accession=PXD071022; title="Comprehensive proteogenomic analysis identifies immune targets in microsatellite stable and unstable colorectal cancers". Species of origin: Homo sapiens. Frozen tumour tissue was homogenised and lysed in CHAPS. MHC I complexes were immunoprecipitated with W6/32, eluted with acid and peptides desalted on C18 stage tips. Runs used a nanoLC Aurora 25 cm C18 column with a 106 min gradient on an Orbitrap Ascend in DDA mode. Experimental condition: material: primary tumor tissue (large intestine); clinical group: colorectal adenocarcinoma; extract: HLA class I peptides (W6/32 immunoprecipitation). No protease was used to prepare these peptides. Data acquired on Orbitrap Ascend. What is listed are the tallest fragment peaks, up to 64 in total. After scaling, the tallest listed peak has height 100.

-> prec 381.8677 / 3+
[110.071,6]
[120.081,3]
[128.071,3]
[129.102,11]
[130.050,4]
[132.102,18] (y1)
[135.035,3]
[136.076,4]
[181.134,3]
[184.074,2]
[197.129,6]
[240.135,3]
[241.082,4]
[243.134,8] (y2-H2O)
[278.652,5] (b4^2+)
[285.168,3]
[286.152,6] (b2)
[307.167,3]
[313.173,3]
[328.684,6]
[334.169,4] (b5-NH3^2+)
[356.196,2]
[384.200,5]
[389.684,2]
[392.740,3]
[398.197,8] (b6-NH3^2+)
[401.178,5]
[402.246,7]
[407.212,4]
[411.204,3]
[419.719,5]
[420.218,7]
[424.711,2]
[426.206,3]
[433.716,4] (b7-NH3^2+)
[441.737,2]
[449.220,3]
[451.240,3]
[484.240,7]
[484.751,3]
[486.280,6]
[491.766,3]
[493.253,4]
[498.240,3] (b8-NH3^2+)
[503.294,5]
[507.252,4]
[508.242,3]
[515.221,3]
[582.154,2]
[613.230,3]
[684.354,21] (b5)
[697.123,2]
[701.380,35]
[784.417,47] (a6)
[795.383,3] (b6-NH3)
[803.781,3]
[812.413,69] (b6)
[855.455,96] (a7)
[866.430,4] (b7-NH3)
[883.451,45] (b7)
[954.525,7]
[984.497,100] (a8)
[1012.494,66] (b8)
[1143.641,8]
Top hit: RERNQQAEL (prob. 99%)
PTMs: none; Calculated mass: 1142.5792 Da; Error: +1.8 ppm; Cleavages seen: 6 of 8; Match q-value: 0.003; Source protein: Pituitary homeobox 2 (PITX2, Q99697); Taxon: Homo sapiens; Measured neutral mass: 1142.581 Da
Likely interfering peptide: REDNQTNRL (3+, m/z 382.53): b3 at 401.178 | y3 at 402.246 | y4 at 503.294 | b4 at 515.221